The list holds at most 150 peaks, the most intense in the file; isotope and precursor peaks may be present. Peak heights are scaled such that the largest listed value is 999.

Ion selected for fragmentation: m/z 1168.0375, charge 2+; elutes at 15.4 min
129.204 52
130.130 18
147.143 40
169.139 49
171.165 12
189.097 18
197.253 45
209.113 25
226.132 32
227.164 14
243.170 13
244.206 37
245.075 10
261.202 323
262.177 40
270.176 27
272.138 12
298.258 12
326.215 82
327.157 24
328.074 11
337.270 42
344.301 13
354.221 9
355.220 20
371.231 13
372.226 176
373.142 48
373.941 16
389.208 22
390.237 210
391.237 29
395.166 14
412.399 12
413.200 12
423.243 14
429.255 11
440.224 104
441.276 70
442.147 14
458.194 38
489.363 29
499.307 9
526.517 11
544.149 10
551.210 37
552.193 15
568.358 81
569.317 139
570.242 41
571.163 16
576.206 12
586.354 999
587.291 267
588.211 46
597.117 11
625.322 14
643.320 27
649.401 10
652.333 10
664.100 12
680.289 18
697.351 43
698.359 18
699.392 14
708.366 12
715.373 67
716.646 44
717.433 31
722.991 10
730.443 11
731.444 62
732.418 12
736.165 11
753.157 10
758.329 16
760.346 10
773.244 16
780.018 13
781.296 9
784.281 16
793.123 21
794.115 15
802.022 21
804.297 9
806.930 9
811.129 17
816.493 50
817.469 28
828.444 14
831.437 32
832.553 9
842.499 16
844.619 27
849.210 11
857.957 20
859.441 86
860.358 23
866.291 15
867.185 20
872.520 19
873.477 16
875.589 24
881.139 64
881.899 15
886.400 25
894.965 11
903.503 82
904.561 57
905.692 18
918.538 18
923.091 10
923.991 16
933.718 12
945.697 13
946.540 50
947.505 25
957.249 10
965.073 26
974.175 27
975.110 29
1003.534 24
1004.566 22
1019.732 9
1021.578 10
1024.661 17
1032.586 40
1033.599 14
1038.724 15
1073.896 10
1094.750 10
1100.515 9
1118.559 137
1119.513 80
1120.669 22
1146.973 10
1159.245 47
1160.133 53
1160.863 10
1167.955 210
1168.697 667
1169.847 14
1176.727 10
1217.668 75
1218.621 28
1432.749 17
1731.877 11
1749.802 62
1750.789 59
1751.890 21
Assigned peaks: 715.373: y6, 389.208: b4, 859.441: b8, 760.346: b15(2+), 697.351: y6-H2O, 886.400: y8-NH3, 1100.515: b11-H2O, 831.437: a8, 698.359: y6-H2O iso1
Candidate: STVTGERQSGDGQESTEPVENK, probability 60%
Observed mass: 2334.060 Da

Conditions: Conditions of this sample: run type: standard. Peptides were fragmented with HCD. The peptides are synthetic standards.